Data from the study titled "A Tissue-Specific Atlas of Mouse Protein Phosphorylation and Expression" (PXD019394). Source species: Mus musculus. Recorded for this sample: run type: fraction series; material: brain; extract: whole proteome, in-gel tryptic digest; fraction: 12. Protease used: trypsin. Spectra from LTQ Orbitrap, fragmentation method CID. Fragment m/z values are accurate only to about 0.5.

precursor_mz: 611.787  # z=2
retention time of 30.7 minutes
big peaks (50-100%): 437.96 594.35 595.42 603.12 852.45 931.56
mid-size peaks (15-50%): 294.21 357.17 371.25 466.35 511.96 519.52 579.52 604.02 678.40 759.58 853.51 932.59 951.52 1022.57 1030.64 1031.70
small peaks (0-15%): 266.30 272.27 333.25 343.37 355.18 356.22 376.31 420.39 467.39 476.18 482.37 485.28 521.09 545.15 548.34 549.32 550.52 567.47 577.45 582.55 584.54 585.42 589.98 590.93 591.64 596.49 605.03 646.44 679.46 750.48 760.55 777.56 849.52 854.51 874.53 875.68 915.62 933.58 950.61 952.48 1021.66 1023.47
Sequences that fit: {"SLAVC(+71.04)EESSAR": "fairly confident, 90%"}
Share of listed intensity explained: 29%; Protein match: cAMP-regulated phosphoprotein 21 (Arpp21, Q9DCB4); Organism: Mus musculus; Measured neutral mass: 1221.559 Da; Residues whose order the peaks leave open: S1-L2, S9-R11
Annotation:
b3 272.27
y3 333.25
a4 343.37
b4 371.25
y4 420.39
y9^2 511.96
y5 549.32
prec-H2O^2 603.12
a6 646.44
y6 678.40
y6 isotope 679.46
y7 852.45
y7 isotope 853.51
y8 951.52
y8 isotope 952.48
y9 1022.57
y9 isotope 1023.47